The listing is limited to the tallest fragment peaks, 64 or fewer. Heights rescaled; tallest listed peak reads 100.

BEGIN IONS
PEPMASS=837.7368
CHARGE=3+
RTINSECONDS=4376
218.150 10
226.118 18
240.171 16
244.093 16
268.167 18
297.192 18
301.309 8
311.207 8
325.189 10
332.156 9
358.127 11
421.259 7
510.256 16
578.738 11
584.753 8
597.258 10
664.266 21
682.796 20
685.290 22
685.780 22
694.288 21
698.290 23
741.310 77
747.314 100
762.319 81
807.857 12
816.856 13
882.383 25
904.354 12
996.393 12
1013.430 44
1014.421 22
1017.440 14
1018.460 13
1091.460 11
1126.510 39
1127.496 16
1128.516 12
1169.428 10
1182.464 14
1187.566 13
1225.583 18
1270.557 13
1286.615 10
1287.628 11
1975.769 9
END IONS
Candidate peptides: {"NEDNSSKELIGVVIMENEYEAK": "90%"}
Mods: none | Calculated mass: 2510.1846 Da | Matched intensity: 26% | Bond coverage: 10 of 21 | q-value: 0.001 | Organism: Plasmodium falciparum | Measured neutral mass: 2510.189 Da
Ions assigned:
218.15 y2+
244.09 b2+
510.26 y4+
882.38 y7+
904.35 b8+
996.39 y8-NH3+
1013.43 y8+
1017.44 b9+
1126.51 y9+
1187.57 b11+
1225.58 y10+
1286.62 b12+
1287.63 b12+ 13C

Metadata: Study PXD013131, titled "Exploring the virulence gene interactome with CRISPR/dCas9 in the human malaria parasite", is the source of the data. Sample species: Plasmodium falciparum 3D7. Sample details: strain: 3D7. The proteins were cleaved with trypsin. Tandem mass spectra were obtained on Q Exactive HF-X by means of HCD fragmentation.